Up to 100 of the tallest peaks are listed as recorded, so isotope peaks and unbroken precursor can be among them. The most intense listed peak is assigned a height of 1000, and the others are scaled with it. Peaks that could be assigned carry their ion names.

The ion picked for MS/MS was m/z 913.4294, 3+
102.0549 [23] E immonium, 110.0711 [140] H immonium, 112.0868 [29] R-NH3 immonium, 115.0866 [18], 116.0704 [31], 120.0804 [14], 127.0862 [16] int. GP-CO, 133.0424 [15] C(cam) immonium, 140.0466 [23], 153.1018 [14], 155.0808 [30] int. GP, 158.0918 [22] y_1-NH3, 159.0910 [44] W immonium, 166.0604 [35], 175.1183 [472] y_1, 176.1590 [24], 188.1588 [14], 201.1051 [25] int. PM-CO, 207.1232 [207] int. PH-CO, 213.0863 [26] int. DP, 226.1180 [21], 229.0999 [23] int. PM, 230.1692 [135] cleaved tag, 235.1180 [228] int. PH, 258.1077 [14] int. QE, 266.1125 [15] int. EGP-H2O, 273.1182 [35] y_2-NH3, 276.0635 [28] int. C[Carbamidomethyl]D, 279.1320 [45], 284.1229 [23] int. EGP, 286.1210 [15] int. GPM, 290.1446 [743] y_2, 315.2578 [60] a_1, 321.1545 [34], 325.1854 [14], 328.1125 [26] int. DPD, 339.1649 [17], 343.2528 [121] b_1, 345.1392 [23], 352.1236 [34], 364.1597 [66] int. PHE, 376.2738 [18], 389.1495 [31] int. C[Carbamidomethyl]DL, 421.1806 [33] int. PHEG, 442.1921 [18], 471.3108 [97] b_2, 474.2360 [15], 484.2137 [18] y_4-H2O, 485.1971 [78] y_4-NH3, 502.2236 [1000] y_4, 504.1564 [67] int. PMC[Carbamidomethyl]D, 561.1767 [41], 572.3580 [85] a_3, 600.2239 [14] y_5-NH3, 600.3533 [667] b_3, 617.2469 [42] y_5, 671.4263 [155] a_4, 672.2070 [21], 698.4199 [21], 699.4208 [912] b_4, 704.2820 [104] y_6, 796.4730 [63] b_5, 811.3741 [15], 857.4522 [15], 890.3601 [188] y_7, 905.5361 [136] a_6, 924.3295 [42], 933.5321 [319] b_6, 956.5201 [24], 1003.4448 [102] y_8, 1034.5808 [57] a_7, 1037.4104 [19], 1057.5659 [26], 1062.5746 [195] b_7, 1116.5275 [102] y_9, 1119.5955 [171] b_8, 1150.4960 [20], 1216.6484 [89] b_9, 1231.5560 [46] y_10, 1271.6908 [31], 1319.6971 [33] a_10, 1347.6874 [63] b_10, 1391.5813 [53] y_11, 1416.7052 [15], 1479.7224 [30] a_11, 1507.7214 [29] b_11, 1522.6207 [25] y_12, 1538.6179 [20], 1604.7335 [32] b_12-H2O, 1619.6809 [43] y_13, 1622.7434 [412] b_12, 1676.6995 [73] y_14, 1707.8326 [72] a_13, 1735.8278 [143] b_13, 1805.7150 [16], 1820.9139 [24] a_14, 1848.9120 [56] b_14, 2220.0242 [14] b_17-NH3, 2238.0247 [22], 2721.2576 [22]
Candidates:
1. [TMT6plex]-IQEVPHEGPMC[Carbamidomethyl]DLLWSDPDDR (confident)
Mods: a TMT 6/10/11-plex tag on the N-terminus and carbamidomethylation on C11
Calculated monoisotopic mass: 2737.2679 Da
Intensity explained: 92%
Bond coverage: 19 of 20
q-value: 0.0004

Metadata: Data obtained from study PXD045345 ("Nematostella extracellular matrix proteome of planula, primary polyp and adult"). The sample derives from Nematostella vectensis. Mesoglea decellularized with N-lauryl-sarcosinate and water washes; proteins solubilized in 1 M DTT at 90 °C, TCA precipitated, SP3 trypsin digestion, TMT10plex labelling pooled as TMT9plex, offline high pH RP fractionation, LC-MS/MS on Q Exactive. Conditions of this sample: material: decellularized mesoglea (extracellular matrix). Proteins were proteolysed with trypsin. Measurements were performed with Q Exactive as the instrument.